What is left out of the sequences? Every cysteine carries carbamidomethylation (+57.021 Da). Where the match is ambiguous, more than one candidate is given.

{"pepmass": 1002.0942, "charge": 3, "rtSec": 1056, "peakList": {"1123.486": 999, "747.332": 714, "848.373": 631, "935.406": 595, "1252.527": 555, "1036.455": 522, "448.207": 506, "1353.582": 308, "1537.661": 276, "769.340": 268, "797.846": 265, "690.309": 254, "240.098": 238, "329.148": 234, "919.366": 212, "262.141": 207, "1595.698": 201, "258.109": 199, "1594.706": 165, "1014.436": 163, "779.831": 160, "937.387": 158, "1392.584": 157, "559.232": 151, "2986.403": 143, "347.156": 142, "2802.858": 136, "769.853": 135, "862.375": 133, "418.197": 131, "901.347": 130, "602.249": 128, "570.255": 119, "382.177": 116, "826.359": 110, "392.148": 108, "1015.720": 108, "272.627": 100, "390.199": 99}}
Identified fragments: y2 +DK (262.14) | y4 +GE (448.21) | y6 +NQ (690.31) | y7 +G (747.33) | y8 +T (848.37) | y9 +S (935.41) | y10 +T (1036.46) | y11 +S (1123.49) | y12 +E (1252.53) | y13 +T (1353.58) | y15 +PS (1537.66) | y15 2+ (769.34) | y16 +G (1594.71) | y16 2+ (797.85) | y17 2+ +E (862.38) | b4 (347.16) | b5 +A (418.20) | b10 (937.39) | y5-NH3 (559.23) | b3-H2O (258.11) | b4-H2O (329.15) | b10-H2O (919.37) | b15-H2O (1392.58) | a5 (390.20) | y16 13C (1595.70)
Peptide: STSAASTSDELSGSEGPSTESTSTGNQGEDK (50%) or STSAASTSDEISGSEGPSTESTSTGNQGEDK (50%)
Mass alone cannot separate the I and L versions.

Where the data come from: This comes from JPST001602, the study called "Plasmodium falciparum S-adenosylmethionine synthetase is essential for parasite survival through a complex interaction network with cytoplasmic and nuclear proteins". Sample details: organism: Plasmodium falciparum; strain: NF54; extract: streptavidin pull-down of biotinylated proteins; method: nanoLC-MS/MS Orbitrap Exploris 480 DDA positive mode. Protease: trypsin. Fragmentation technique: HCD.